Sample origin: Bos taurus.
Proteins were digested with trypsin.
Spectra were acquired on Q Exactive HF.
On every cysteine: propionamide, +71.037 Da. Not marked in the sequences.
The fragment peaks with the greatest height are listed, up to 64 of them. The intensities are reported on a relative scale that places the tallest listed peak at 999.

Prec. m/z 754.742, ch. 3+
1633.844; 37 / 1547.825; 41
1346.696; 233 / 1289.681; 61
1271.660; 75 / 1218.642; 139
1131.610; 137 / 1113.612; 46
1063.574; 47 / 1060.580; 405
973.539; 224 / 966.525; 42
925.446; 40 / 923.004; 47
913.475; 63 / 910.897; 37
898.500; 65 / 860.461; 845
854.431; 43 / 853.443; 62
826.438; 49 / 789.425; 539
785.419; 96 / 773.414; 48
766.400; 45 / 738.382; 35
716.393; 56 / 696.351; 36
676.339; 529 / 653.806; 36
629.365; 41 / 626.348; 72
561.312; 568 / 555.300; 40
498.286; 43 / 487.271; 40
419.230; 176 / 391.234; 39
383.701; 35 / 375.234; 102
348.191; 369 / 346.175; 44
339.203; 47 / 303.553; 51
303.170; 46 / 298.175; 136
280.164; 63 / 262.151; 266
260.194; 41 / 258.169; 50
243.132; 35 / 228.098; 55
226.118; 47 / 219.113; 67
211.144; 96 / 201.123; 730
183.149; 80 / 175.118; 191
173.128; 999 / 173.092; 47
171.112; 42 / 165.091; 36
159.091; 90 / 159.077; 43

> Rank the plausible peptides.
TVFAPLSSLGASASLALDWLSR 99%

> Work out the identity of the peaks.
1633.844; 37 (y16+) / 1547.825; 41 (?)
1346.696; 233 (y13+) / 1289.681; 61 (b14+)
1271.660; 75 (b14-H2O+) / 1218.642; 139 (y11+)
1131.610; 137 (b12+) / 1113.612; 46 (?)
1063.574; 47 (?) / 1060.580; 405 (y9+)
973.539; 224 (b10+) / 966.525; 42 (?)
925.446; 40 (?) / 923.004; 47 (?)
913.475; 63 (?) / 910.897; 37 (?)
898.500; 65 (b9-H2O+) / 860.461; 845 (y7+)
854.431; 43 (?) / 853.443; 62 (?)
826.438; 49 (?) / 789.425; 539 (y6+)
785.419; 96 (b8-H2O+) / 773.414; 48 (?)
766.400; 45 (?) / 738.382; 35 (?)
716.393; 56 (b7+) / 696.351; 36 (?)
676.339; 529 (y5+) / 653.806; 36 (?)
629.365; 41 (b6+) / 626.348; 72 (?)
561.312; 568 (y4+) / 555.300; 40 (?)
498.286; 43 (?) / 487.271; 40 (y8++)
419.230; 176 (b4+) / 391.234; 39 (a4+)
383.701; 35 (?) / 375.234; 102 (y3+)
348.191; 369 (b3+) / 346.175; 44 (?)
339.203; 47 (?) / 303.553; 51 (?)
303.170; 46 (?) / 298.175; 136 (int. PLS)
280.164; 63 (int. PLS-H2O) / 262.151; 266 (y2+)
260.194; 41 (?) / 258.169; 50 (?)
243.132; 35 (?) / 228.098; 55 (?)
226.118; 47 (?) / 219.113; 67 (int. FA)
211.144; 96 (int. PL) / 201.123; 730 (b2+)
183.149; 80 (int. PL-CO) / 175.118; 191 (y1+)
173.128; 999 (a2+) / 173.092; 47 (?)
171.112; 42 (int. LG) / 165.091; 36 (?)
159.091; 90 (immonium W) / 159.077; 43 (int. AS)

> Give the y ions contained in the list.
y1, y2, y3, y4, y5, y6, y7, y8, y9, y11, y13 and y16.

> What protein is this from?
Low-density lipoprotein receptor-related protein 2 (LRP2, F1N6H1), residues 1809 to 1830.